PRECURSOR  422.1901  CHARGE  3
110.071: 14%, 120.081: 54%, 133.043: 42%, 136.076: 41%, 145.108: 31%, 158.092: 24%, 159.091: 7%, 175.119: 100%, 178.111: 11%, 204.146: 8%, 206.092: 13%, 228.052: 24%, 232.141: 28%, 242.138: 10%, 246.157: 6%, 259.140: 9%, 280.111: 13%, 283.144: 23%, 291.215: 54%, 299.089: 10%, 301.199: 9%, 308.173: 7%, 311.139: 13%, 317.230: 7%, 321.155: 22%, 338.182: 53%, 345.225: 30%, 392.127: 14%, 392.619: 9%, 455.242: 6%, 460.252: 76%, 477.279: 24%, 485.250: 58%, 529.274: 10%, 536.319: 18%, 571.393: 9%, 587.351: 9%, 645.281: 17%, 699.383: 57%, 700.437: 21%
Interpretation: [iTRAQ4plex]-SLDC[Carbamidomethyl]C[Carbamidomethyl]FYR
P(correct): 99%
Chemical formula: C51[13C]3H81N14[15N]O16S2
Calculated monoisotopic mass: 1263.5498 Da
Precursor error: -1.1 ppm
Share of listed intensity explained: 63%
Bond coverage: 7 of 7
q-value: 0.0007
Source protein: Testis-expressed protein 29 (Tex29, Q9DA77)
Protein positions: 40-47
Species: Mus musculus
Labelled peaks: y1 +R 175.119, y2 +Y 338.182, y3 +F 485.250, y4 +C[Carbamidomethyl] 645.281, b1 +[iTRAQ4plex]-S 232.141, b2 +L 345.225, b3 +D 460.252, y1-NH3 158.092, y2-NH3 321.155, a1 204.146, a2 317.230, int FY-CO 283.144, int FY 311.139, immonium F 120.081, immonium C(cam) 133.043, immonium Y 136.076, tag ion 145.108

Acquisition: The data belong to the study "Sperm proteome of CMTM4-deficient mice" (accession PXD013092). Sample: Mus musculus. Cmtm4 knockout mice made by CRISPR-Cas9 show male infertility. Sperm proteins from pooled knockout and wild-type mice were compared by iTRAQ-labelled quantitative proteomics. Recorded for this sample: material: sperm; itraq mix: Cmtm4 knockout and wild type. Proteins were cut into peptides with trypsin. Acquisition was done on Q Exactive.